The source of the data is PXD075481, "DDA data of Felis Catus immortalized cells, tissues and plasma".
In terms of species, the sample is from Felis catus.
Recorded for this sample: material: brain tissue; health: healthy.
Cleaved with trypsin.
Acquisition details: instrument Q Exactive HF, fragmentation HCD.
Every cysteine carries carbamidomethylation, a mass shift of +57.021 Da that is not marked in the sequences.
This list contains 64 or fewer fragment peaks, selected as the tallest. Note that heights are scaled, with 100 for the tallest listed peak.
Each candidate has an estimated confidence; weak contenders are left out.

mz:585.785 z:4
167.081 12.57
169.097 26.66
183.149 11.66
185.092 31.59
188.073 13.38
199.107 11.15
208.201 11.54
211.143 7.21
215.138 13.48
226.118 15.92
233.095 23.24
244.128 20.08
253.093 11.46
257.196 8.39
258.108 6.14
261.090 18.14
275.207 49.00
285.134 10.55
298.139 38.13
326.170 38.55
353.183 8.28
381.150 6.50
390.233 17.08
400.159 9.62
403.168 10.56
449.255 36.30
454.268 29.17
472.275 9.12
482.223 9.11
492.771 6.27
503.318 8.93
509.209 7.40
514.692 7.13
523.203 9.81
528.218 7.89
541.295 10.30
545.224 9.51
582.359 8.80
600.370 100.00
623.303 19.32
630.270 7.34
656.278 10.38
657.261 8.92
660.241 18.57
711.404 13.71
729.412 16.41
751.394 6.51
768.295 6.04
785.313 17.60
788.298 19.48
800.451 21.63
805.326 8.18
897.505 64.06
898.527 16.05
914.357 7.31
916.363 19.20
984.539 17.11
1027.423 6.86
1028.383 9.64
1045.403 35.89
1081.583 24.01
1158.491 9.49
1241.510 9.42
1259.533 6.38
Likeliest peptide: MEFHDQQELTPSPAEPLDKK
Assignment confidence: firm, 99%
Chemical formula: C102H158N26O35S | Monoisotopic mass: 2339.1104 Da | Protein match: Microtubule-associated protein (MAP2, A0ABI7YUH5) | Organism: Felis catus
Fragment assignments: 167.081 int PS-H2O | 169.097 int PA | 183.149 int PL-CO | 185.092 int PS | 199.107 int TP | 211.143 int PL | 215.138 int LT | 233.095 a2+ | 244.128 int DK | 253.093 int HD | 257.196 y2-H2O+ | 258.108 int QE | 261.090 b2+ | 275.207 y2+ | 285.134 int FH | 298.139 int PAE | 326.170 int PLD | 353.183 int PSPA | 381.150 int HDQ | 390.233 y3+ | 400.159 int FHD | 449.255 y8++ | 454.268 int PLDK | 482.223 int PSPAE | 492.771 y9++ | 503.318 y4+ | 509.209 int HDQQ | 514.692 b8-NH3++ | 523.203 b8++ | 528.218 int FHDQ | 541.295 y10++ | 582.359 y5-H2O+ | 600.370 y5+ | 623.303 int PAEPLD | 630.270 b10++ | 660.241 b5+ | 711.404 y6-H2O+ | 729.412 y6+ | 788.298 b6+ | 800.451 y7+ | 897.505 y8+ | 916.363 b7+ | 984.539 y9+ | 1028.383 b8-NH3+ | 1045.403 b8+ | 1081.583 y10+ | 1158.491 b9+ | 1241.510 b10-H2O+ | 1259.533 b10+